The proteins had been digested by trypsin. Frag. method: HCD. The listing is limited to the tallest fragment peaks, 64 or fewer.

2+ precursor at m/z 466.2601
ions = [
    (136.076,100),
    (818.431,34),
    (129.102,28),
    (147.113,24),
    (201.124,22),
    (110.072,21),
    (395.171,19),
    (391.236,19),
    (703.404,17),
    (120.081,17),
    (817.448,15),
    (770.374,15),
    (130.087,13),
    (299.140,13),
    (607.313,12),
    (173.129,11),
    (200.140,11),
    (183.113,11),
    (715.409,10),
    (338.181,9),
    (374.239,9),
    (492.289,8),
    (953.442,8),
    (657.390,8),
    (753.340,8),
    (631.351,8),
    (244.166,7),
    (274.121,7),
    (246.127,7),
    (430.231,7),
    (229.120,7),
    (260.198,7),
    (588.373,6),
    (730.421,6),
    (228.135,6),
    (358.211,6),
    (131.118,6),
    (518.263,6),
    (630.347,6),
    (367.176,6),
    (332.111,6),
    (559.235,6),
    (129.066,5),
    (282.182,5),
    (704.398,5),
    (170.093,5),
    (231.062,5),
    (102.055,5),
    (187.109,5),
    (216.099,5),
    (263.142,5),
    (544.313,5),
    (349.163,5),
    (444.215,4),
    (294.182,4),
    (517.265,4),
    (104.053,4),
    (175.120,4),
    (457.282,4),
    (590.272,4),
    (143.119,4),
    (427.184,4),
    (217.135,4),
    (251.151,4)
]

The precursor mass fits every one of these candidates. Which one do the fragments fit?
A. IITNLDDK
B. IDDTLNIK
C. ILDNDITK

Answer: B
In terms of matched b and y ions, the counts are 2 for A, 8 for B and 2 for C.

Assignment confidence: very strong
Peak annotations:
  129.102 y1-H2O
  130.087 y1-NH3
  147.113 y1
  201.124 a2
  229.120 b2
  244.166 y4++
  260.198 y2
  332.111 int(DDT)
  374.239 y3
  427.184 b4-H2O
  588.373 y5
  703.404 y6
  818.431 y7